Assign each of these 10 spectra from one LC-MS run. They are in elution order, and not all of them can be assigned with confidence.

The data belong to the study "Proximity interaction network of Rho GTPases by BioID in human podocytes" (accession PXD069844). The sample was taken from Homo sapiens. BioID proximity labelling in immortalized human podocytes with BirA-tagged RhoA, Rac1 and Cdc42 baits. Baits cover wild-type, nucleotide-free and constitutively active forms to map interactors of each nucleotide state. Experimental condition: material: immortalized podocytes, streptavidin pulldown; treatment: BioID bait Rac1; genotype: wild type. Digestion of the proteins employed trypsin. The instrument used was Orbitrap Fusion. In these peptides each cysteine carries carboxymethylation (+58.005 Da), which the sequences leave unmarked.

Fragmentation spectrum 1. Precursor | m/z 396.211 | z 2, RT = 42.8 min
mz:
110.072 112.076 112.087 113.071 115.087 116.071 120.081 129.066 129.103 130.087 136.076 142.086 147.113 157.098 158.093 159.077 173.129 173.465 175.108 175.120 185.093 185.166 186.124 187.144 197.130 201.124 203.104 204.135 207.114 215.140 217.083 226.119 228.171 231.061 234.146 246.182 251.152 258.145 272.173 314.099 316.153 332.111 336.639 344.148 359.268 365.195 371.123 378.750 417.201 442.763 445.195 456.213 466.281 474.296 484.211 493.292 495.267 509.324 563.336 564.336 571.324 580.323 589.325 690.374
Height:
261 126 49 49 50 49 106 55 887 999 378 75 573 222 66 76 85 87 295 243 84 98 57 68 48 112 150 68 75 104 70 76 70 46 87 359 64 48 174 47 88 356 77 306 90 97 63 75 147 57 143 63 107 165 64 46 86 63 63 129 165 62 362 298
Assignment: TTDDIVK
P(correct): 99%
Share of listed intensity explained: 53%
Protein match: Rab-like protein 6 (RABL6, Q3YEC7)
Measured neutral mass: 790.407 Da
Ions assigned:
129.103	y1-18
130.087	y1-17
147.113	y1
175.108	a2
185.093	b2-18
203.104	b2
228.171	y2-18
246.182	y2
314.099	internal TDD-18
332.111	internal TDD
344.148	internal DDI
359.268	y3
445.195	internal TDDI
474.296	y4
589.325	y5
690.374	y6

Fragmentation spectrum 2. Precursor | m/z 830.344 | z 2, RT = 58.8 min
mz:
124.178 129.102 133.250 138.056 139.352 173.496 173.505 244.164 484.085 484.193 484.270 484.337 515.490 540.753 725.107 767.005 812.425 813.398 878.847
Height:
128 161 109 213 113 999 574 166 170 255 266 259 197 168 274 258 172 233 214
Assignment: TDSCSSAQAQYDTPK
P(correct): 60%
Measured neutral mass: 1658.673 Da
Ions assigned:
129.102	y1-18
244.164	y2

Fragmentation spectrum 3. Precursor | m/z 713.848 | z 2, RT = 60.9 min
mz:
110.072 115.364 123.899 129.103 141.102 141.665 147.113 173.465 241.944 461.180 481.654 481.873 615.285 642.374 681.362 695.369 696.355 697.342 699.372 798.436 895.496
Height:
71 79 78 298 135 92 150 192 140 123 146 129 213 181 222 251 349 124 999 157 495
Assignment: APTTCPVPPEQTK
P(correct): 90%
Share of listed intensity explained: 53%
Protein match: Serine/threonine-protein kinase MRCK alpha (CDC42BPA, Q5VT25)
Measured neutral mass: 1425.681 Da
Ions assigned:
129.103	y1-18
141.102	a2
147.113	y1
681.362	y6-18
699.372	y6
798.436	y7
895.496	y8

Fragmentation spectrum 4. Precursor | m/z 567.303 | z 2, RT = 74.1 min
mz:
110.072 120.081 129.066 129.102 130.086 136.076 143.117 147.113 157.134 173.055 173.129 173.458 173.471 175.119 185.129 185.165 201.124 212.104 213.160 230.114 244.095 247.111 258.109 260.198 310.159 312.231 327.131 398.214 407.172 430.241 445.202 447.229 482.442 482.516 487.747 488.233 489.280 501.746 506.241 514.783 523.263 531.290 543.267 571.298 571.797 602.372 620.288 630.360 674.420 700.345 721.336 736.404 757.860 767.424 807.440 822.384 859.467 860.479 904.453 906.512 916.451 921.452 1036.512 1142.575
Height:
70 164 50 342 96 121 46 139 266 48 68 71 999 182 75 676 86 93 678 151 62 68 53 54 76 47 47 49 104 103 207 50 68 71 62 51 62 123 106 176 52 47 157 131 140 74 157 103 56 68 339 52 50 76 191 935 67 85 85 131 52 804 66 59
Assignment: VLVTTNVCAR
P(correct): 99%
Share of listed intensity explained: 42%
Measured neutral mass: 1132.591 Da
Ions assigned:
173.129	internal VT-28
175.119	y1
185.165	a2
201.124	internal VT
213.160	b2
312.231	b3
407.172	y3
488.233	y4-18
506.241	y4
620.288	y5
721.336	y6
822.384	y7
921.452	y8

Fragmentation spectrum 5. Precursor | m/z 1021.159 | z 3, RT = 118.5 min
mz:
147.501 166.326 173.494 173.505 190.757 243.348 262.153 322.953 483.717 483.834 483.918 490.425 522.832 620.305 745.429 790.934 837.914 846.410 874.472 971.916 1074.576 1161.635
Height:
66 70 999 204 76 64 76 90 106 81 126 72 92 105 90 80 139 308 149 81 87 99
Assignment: EAEKENLVEQSIPSNACSSLEVEAAISR
P(correct): 60%
Measured neutral mass: 3060.455 Da
Ions assigned:
262.153	y2
620.305	b11-18^2
745.429	y7
846.410	y16^2
874.472	y8
1074.576	y10
1161.635	y11

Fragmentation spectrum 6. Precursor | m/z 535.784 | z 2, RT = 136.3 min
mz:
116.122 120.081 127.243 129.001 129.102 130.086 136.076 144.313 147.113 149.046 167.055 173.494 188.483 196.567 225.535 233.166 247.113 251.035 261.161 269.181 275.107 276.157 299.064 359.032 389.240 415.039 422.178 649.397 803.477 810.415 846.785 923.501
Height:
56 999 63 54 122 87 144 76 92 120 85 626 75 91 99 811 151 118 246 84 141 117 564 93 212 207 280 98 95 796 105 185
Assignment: FLCIFLEK
P(correct): 99%
Share of listed intensity explained: 61%
Protein match: DNA-dependent protein kinase catalytic subunit (PRKDC, P78527)
Measured neutral mass: 1069.553 Da
Ions assigned:
120.081	immonium F
129.102	y1-18
130.086	y1-17
147.113	y1
233.166	a2
247.113	internal LC-28
261.161	b2
275.107	internal LC
276.157	y2
389.240	y3
422.178	b3
649.397	y5
810.415	y6
923.501	y7

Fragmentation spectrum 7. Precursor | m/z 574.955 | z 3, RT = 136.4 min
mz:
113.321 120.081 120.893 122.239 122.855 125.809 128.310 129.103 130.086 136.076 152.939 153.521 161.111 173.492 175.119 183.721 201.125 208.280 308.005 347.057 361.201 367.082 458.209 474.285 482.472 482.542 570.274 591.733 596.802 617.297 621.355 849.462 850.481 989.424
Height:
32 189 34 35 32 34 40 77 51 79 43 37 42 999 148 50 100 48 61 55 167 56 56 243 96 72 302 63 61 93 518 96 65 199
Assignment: LPDYQEQDIFLWR
P(correct): 50%
Competing matches: IPDYQEQDIFLWR (50%)
The I/L forms fit the peaks equally well.
Measured neutral mass: 1721.843 Da
Ions assigned for the leading candidate:
120.081	immonium F
136.076	immonium Y
175.119	y1
361.201	y2
474.285	y3
617.297	b5
621.355	y4
849.462	y6
989.424	b8

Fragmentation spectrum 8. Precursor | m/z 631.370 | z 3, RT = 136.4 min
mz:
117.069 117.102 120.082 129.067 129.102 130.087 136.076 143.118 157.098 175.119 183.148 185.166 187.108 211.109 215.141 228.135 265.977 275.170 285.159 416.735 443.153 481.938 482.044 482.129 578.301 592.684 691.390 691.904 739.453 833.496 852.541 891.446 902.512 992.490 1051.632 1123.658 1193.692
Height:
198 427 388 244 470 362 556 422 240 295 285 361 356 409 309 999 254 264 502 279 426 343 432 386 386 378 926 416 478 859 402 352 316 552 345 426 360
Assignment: VQGLLSTAAAQLTHLIQK
P(correct): 90%
Share of listed intensity explained: 36%
Protein match: Limbin (EVC2, Q86UK5)
Measured neutral mass: 1891.088 Da
Ions assigned:
129.102	y1-18
130.087	y1-17
211.109	b2-17
228.135	b2
275.170	y2
285.159	b3
691.390	y13^2
739.453	y6
852.541	y7
1051.632	y9
1193.692	y11

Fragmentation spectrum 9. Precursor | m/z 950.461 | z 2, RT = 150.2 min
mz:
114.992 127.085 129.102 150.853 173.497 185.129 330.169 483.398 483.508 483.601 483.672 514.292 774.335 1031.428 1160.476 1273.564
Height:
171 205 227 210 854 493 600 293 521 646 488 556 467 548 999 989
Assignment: LALTDILEQEQCFYR
P(correct): 90%
Share of listed intensity explained: 56%
Protein match: Transcription initiation factor TFIID subunit 2 (TAF2, Q6P1X5)
Measured neutral mass: 1898.907 Da
Ions assigned:
185.129	b2
330.169	internal LTD
514.292	b5
774.335	y5
1031.428	y7
1160.476	y8
1273.564	y9

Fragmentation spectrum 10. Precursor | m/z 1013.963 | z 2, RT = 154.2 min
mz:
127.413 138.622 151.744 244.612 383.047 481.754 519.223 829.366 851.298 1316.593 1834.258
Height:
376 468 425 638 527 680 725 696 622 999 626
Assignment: [-17.0265]-QLGSGDGIPQVYYFGPCGK
P(correct): 60%
Measured neutral mass: 2025.911 Da
Ions assigned:
519.223	y5
829.366	y7
1316.593	y11